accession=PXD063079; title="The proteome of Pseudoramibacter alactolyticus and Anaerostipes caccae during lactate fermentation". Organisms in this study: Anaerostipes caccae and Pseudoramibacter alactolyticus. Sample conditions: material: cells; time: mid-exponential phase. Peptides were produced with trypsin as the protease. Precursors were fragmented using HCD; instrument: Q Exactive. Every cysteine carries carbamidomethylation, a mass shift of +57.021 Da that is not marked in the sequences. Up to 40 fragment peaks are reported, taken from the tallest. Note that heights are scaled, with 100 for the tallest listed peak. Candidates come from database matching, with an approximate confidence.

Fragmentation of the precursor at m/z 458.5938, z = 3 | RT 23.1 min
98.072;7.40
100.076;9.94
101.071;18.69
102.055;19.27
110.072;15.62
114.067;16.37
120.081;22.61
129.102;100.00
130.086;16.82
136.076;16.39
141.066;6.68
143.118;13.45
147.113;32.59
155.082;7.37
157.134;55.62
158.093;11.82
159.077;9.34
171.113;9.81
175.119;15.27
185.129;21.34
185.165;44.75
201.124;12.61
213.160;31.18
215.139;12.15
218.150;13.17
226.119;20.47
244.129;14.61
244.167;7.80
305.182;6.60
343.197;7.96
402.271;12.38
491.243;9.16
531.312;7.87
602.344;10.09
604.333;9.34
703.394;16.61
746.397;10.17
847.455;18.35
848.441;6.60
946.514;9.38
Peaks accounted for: 147.113 -> y1 +K, 218.150 -> y2 +A, 402.271 -> y4 +AL, 531.312 -> y5 +E, 602.344 -> y6 +A, 746.397 -> y8 +GS, 847.455 -> y9 +T, 946.514 -> y10 +V, 185.129 -> b2 +AL, 343.197 -> b7^2, 129.102 -> y1-18, 130.086 -> y1-17, 201.124 -> y2-17, 157.134 -> a2, 102.055 -> Imm-E
Candidate sequences: {"ALDKVTGSAEALAK": "confident"}
Modifications: none
Elemental formula: C59H104N16O21
Theoretical neutral mass: 1372.7562 Da
Precursor error: +2.5 ppm
Matched intensity: 49%
Backbone bonds with an ion: 10 of 13
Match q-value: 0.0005
Taxon: Anaerostipes caccae
Order not fixed by the main ion series: A1-L2, D3-K4, A11-L12